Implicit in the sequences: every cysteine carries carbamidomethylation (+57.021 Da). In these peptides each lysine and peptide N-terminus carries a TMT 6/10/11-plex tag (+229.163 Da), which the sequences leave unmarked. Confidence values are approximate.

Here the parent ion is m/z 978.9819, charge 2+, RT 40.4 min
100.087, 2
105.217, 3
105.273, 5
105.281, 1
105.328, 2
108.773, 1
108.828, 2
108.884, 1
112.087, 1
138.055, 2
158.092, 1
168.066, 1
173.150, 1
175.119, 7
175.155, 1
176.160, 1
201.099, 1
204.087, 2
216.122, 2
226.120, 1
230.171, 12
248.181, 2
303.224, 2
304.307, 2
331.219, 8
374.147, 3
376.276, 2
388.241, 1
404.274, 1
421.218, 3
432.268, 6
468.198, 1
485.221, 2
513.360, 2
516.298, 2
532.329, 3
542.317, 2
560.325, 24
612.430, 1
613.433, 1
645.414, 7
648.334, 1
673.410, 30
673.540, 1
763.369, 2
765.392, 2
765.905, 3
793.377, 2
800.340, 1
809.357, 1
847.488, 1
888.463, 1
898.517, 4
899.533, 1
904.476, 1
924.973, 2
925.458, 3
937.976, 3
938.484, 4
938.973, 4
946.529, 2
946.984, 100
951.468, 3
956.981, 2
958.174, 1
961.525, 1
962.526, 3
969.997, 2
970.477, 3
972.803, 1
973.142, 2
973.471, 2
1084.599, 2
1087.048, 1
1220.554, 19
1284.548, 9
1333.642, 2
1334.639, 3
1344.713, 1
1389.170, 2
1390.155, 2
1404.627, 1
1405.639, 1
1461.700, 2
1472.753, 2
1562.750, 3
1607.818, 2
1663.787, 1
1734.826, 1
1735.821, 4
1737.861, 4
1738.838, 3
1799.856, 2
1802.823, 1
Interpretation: TTQIPQWCVEYM(ox)R 99%
Mods: oxidation on M12; Chemical formula: C83[13C]4H134N21[15N]O25S2; Explained intensity: 68%; Backbone bonds with an ion: 8 of 12; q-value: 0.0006; Observed mass: 1955.949 Da; Residues the ladder does not order: P5-Q6, C8-E10, Y11-M12
Annotated peaks: 175.119 [y1], 485.221 [y3], 1284.548 [y9], 331.219 [b1], 432.268 [b2], 560.325 [b3], 673.410 [b4], 898.517 [b6], 1084.599 [b7], 1472.753 [b10], 158.092 [y1-NH3], 421.218 [y3-CH4SO], 468.198 [y3-NH3], 1220.554 [y9-CH4SO], 1333.642 [y10-CH4SO], 1461.700 [y11-CH4SO], 1562.750 [y12-CH4SO], 542.317 [b3-H2O], 303.224 [a1], 404.274 [a2], 532.329 [a3], 645.414 [a4], 946.984 [parent-CH4SO^2], 970.477 [parent-NH3^2], 800.340 [int(PQWCVE)], 112.087 [imm R-NH3], 230.171 [cleaved tag], 1334.639 [y10-CH4SO isotope]

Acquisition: Derived from Rattus norvegicus. Sample details: material: adenohypophysis; multiplexed conditions: negative control and GnRH (gonadorelin) treated. Protein digestion was performed with trypsin. Instrument used: Q Exactive HF. Fragmentation used: HCD.